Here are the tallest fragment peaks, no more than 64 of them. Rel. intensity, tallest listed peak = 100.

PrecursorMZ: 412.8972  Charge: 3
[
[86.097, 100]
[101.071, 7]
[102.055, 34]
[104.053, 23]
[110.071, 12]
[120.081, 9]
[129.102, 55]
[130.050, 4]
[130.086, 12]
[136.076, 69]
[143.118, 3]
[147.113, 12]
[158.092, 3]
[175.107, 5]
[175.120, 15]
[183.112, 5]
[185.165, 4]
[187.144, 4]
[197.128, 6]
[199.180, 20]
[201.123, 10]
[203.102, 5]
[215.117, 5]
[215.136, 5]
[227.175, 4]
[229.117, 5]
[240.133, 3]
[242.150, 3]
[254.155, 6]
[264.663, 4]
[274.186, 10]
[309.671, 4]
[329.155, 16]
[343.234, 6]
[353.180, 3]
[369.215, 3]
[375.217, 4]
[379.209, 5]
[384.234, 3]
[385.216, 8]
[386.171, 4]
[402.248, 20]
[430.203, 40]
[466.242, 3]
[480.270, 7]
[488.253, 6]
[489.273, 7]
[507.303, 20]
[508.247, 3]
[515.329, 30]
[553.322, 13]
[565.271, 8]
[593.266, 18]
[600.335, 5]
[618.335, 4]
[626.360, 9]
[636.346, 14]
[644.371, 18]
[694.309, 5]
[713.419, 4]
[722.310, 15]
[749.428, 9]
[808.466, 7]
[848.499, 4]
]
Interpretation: MKEVLEGFRK
Match confidence: 0.99
Modifications: none; Theoretical neutral mass: 1235.6696 Da; Precursor mass error: +0.1 ppm; Cleavages seen: 7 of 9; Neutral mass: 1235.670 Da; Order taken from the database: G7-R9
Fragment ions:
[
[86.097, 100] = immonium L/I
[101.071, 7] = n/a
[102.055, 34] = immonium E
[104.053, 23] = immonium M
[110.071, 12] = n/a
[120.081, 9] = immonium F
[129.102, 55] = y1-H2O
[130.050, 4] = n/a
[130.086, 12] = y1-NH3
[136.076, 69] = n/a
[143.118, 3] = n/a
[147.113, 12] = y1
[158.092, 3] = n/a
[175.107, 5] = n/a
[175.120, 15] = n/a
[183.112, 5] = n/a
[185.165, 4] = n/a
[187.144, 4] = n/a
[197.128, 6] = n/a
[199.180, 20] = n/a
[201.123, 10] = n/a
[203.102, 5] = n/a
[215.117, 5] = n/a
[215.136, 5] = n/a
[227.175, 4] = n/a
[229.117, 5] = n/a
[240.133, 3] = n/a
[242.150, 3] = n/a
[254.155, 6] = y4^2+
[264.663, 4] = n/a
[274.186, 10] = n/a
[309.671, 4] = y5-H2O^2+
[329.155, 16] = n/a
[343.234, 6] = n/a
[353.180, 3] = n/a
[369.215, 3] = y9^3+
[375.217, 4] = y6^2+
[379.209, 5] = n/a
[384.234, 3] = n/a
[385.216, 8] = n/a
[386.171, 4] = n/a
[402.248, 20] = n/a
[430.203, 40] = n/a
[466.242, 3] = n/a
[480.270, 7] = y8-H2O^2+
[488.253, 6] = b4
[489.273, 7] = y8^2+
[507.303, 20] = y4
[508.247, 3] = n/a
[515.329, 30] = n/a
[553.322, 13] = y9^2+
[565.271, 8] = n/a
[593.266, 18] = n/a
[600.335, 5] = n/a
[618.335, 4] = y5-H2O
[626.360, 9] = n/a
[636.346, 14] = y5
[644.371, 18] = n/a
[694.309, 5] = n/a
[713.419, 4] = n/a
[722.310, 15] = n/a
[749.428, 9] = y6
[808.466, 7] = n/a
[848.499, 4] = y7
]
Further peaks fit a co-eluting peptide: RGDTYELQVR, charge 3, m/z 412.88; its peaks: 175.120 y1, 274.186 y2, 329.155 b3, 402.248 y3, 430.203 b4, 515.329 y4, 593.266 b5, 644.371 y5, 722.310 b6

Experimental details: Species listed for the study: Homo sapiens and Mus musculus. Digestion was done with trypsin. Which instrument? Q Exactive.